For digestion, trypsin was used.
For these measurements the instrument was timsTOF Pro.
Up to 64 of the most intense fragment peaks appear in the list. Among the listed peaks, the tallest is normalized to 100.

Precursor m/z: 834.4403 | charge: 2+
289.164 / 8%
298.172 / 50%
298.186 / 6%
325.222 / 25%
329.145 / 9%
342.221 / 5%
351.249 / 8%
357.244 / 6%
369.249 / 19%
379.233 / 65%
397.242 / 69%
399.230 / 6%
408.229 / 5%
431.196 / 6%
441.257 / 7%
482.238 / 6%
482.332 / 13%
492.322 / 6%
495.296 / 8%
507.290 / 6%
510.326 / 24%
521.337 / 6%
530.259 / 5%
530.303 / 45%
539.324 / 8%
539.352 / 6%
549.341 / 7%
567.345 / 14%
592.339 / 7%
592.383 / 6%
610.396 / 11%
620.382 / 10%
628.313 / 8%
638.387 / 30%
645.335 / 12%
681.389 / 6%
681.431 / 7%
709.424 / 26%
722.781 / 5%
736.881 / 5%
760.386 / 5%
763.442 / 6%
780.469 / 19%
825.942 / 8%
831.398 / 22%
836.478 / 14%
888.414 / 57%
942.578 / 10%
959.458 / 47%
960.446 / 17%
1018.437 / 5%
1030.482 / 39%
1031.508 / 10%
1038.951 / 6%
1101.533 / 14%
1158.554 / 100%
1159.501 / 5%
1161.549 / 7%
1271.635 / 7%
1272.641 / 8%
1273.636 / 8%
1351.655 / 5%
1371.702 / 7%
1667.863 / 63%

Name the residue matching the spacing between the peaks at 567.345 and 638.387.
For a gap of 71.042, the match is alanine (A), with residue mass 71.037.

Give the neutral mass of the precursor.
With 1.00728 as the proton mass, (m/z − 1.00728) × 2 = 1666.866 Da.

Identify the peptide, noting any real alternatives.
#1 PVTVIGAAAGADDGAINR	confident

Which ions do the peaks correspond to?
289.164: y2; 530.303: y5; 645.335: y6; 831.398: y8; 888.414: y9; 959.458: y10; 1030.482: y11; 1101.533: y12; 1158.554: y13; 1271.635: y14; 298.172: b3; 397.242: b4; 510.326: b5; 567.345: b6; 638.387: b7; 709.424: b8; 780.469: b9; 628.313: y6-NH3; 379.233: b4-H2O; 492.322: b5-H2O; 549.341: b6-H2O; 620.382: b7-H2O; 369.249: a4; 482.332: a5; 539.352: a6; 610.396: a7; 681.431: a8; 825.942: precursor-NH3^2; 1667.863: precursor; 1272.641: y14 isotope; 1273.636: y14 2nd isotope

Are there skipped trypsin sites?
No site was missed.

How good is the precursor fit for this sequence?
The mass error is +1.3 ppm, as the calculated m/z is 834.4392.

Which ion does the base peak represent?
m/z 1158.554, ion y13, the last 13 residues (GAAAGADDGAINR), charge 1+.

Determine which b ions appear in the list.
b3, b4, b5, b6, b7, b8 and b9.